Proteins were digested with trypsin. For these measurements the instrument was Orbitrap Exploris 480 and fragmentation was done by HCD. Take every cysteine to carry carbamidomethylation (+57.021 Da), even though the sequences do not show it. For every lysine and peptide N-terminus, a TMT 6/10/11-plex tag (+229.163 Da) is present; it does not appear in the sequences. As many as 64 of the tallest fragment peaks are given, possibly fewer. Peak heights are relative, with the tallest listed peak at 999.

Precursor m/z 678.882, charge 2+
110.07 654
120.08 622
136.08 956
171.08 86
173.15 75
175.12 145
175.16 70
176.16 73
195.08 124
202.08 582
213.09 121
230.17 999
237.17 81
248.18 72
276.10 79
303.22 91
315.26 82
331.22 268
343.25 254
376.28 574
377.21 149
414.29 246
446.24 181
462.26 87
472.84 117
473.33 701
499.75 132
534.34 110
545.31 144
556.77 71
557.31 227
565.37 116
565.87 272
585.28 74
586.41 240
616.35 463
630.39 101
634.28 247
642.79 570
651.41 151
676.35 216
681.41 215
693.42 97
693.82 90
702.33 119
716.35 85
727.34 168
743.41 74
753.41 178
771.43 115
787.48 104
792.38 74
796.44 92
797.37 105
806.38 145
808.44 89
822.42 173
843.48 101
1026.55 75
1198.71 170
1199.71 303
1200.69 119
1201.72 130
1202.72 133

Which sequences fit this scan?
TMVDFGTK
ID confidence: secure, 99%

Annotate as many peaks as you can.
120.08: immonium F | 230.17: whole tag | 303.22: a(1) | 331.22: b(1) | 376.28: y(1) | 462.26: b(2) | 534.34: y(3) | 676.35: b(4) | 681.41: y(4) | 796.44: y(5) | 1026.55: y(7)

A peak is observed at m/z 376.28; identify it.
The signal at m/z 376.28 is annotated y(1): the last residue (K), charge 1+.

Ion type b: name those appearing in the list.
b1, b2 and b4.